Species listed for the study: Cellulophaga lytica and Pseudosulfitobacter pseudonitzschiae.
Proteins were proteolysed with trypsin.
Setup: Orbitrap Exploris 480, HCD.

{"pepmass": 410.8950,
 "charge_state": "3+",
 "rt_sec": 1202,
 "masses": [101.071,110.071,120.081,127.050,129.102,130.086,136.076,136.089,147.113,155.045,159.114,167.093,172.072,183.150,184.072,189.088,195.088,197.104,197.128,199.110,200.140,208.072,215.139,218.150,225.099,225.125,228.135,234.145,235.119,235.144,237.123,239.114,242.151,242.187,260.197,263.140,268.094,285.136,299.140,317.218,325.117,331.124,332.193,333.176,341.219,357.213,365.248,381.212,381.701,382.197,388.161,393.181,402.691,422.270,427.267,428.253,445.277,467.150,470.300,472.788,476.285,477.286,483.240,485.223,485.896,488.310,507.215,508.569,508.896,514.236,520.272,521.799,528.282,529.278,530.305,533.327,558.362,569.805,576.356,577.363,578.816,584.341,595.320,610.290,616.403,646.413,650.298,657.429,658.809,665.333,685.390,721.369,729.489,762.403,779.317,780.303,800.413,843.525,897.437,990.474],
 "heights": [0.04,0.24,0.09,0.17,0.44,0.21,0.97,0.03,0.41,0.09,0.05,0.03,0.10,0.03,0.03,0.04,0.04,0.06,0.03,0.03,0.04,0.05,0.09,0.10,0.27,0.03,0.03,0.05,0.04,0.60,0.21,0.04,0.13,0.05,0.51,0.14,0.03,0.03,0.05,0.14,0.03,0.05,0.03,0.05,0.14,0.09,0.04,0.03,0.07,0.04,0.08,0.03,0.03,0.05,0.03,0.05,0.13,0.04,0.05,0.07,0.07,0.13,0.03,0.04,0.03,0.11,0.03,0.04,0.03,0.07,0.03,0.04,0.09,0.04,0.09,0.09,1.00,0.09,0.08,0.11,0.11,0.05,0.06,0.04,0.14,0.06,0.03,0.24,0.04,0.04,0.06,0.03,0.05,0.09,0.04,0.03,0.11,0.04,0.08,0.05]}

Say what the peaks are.
y2+ 260.197, y1-H2O+ 129.102, y1+ 147.113, y1-NH3+ 130.086, y5+ 616.403, y10-NH3++ 578.816, y4+ 488.310, b2+ 172.072, b2-NH3+ 155.045, y3-H2O+ 357.213, y9++ 530.305, y8++ 472.788, y2-H2O+ 242.187, y4-H2O+ 470.300, int(NDT) 331.124, y6+ 729.489, y7++ 422.270, y7+ 843.525, y9-NH3++ 521.799, y6++ 365.248

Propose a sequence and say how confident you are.
GNDTNIKLDIK, 99%

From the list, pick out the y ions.
y1, y2, y4, y5, y6, y7, y8 and y9.